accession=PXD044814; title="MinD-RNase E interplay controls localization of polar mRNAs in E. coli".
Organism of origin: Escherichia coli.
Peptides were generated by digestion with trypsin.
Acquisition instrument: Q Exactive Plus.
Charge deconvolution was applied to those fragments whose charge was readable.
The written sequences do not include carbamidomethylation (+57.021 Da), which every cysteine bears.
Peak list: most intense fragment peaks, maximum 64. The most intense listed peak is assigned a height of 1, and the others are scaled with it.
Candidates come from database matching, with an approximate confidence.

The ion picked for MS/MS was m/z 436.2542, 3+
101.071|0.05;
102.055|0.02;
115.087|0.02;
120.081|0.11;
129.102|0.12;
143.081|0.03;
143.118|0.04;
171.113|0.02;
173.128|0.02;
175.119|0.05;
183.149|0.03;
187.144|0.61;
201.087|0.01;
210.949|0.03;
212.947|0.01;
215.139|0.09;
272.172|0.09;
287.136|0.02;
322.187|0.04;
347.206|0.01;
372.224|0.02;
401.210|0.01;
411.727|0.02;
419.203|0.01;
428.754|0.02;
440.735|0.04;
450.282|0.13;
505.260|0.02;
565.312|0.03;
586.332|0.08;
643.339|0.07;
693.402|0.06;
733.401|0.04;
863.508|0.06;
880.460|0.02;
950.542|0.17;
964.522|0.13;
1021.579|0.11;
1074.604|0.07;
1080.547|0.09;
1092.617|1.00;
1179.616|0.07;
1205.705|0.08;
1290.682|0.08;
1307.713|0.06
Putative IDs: {"TLAASGIKDFRK": "99%"}
Monoisotopic mass: 1305.7405 Da
Explained intensity: 72%
Bonds covered: 8 of 11
Protein's organism: Escherichia coli
Residues whose order the peaks leave open: G6-I7, F10-K12
Explained peaks: 1092.617 (y10+), 187.144 (a2+), 950.542 (y8+), 450.282 (y3+), 129.102 (y1-H2O+), 1021.579 (y9+), 120.081 (immonium F), 215.139 (b2+), 1205.705 (y11+), 1074.604 (y10-H2O+), 693.402 (y5+), 863.508 (y7+), 143.118 (internal GI-CO), 565.312 (y4+), 143.081 (internal AA), 115.087 (internal AA-CO), 171.113 (internal GI), 287.136 (internal AASG), 419.203 (internal DFR), 347.206 (y5++)